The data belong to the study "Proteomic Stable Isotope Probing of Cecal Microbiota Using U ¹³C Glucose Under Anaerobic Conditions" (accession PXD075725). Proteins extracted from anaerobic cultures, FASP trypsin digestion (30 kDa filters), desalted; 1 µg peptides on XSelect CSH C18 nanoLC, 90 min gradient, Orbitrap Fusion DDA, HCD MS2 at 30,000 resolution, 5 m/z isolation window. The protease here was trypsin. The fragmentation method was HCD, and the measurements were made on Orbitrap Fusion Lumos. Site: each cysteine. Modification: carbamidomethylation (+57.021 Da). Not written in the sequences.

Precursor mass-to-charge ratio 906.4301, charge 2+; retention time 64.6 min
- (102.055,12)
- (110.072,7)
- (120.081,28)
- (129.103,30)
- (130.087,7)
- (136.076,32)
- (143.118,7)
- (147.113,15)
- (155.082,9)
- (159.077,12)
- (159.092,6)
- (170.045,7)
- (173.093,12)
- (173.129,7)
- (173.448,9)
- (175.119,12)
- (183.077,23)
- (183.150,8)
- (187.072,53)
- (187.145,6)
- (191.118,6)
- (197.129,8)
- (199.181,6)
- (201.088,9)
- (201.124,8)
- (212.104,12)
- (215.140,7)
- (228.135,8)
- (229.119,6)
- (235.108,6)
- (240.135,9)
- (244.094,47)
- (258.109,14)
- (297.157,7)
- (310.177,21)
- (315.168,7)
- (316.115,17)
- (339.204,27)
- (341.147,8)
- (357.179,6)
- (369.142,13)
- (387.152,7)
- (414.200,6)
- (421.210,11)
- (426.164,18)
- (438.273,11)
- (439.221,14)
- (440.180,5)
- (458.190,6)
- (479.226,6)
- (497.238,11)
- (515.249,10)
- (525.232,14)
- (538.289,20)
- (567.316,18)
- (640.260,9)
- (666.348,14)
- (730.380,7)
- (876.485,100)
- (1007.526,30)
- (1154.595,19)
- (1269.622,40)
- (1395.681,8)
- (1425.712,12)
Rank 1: EAGEGVDFMPLQVEYK, probability 0.99
Modified residues: none | Measured neutral mass: 1810.846 Da | Order taken from the database: E1-A2, G5-V6, P10-L11
Fragment assignments:
m/z 102.06: a1
m/z 120.08: immonium F
m/z 129.10: y1-H2O
m/z 130.09: y1-NH3
m/z 136.08: immonium Y
m/z 147.11: y1
m/z 159.08: internal GE-CO
m/z 173.09: a2
m/z 183.08: b2-H2O
m/z 187.07: internal GE
m/z 201.09: b2
m/z 201.12: internal VE-CO
m/z 228.14: internal QV
m/z 229.12: internal VE
m/z 244.09: internal GEG
m/z 258.11: b3
m/z 310.18: y2
m/z 339.20: internal PLQ
m/z 357.18: internal QVE
m/z 369.14: b4-H2O
m/z 387.15: b4
m/z 421.21: y3-H2O
m/z 426.16: b5-H2O
m/z 438.27: internal PLQV
m/z 439.22: y3
m/z 525.23: b6-H2O
m/z 538.29: y4
m/z 567.32: internal PLQVE
m/z 640.26: b7-H2O
m/z 666.35: y5
m/z 730.38: internal PLQVEY
m/z 876.49: y7
m/z 1007.53: y8
m/z 1154.60: y9
m/z 1269.62: y10
m/z 1425.71: y12